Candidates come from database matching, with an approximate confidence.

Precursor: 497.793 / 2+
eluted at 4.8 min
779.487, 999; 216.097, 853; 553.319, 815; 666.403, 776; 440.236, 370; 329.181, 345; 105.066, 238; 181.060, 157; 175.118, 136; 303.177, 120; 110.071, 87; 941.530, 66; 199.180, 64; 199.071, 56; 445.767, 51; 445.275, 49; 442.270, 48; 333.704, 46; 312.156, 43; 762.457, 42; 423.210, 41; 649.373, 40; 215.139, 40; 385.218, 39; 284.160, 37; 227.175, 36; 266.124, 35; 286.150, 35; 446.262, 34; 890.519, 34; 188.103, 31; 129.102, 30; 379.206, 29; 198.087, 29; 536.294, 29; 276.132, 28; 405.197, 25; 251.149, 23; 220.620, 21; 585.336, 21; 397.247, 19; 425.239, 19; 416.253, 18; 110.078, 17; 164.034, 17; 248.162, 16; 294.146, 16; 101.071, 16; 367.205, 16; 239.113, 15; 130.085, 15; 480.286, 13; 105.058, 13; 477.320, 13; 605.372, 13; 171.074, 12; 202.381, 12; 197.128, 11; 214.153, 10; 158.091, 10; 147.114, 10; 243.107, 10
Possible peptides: {"SQLIIHQR": "possible", "SQLILHQR": "unlikely", "SQLLLHQR": "unlikely"}
The sequence fits with Ile and with Leu.
Neutral mass: 993.571 Da
Interpreted peaks (top candidate): y6 779.49, b2 216.10, y4 553.32, y5 666.40, y3 440.24, b3 329.18, y1 175.12, y2 303.18, Imm-H 110.07, int LI-CO 199.18, b2-NH3 199.07, y7-NH3^2+ 445.77, y5^2+ 333.70, b3-NH3 312.16, y6-NH3 762.46, y3-NH3 423.21, y5-NH3 649.37, int LI 227.18, int HQ 266.12, y2-NH3 286.15, y7-NH3 890.52, a2 188.10, int IHQ 379.21, b2-H2O 198.09, y4-NH3 536.29, int IH 251.15, b4-NH3 425.24, Imm-Q 101.07, int LIIH 477.32, y1-NH3 158.09

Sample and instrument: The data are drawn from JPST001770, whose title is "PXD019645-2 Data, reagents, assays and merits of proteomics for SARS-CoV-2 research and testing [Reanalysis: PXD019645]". The proteins underwent trypsin digestion. MS instrument: Orbitrap Fusion Lumos.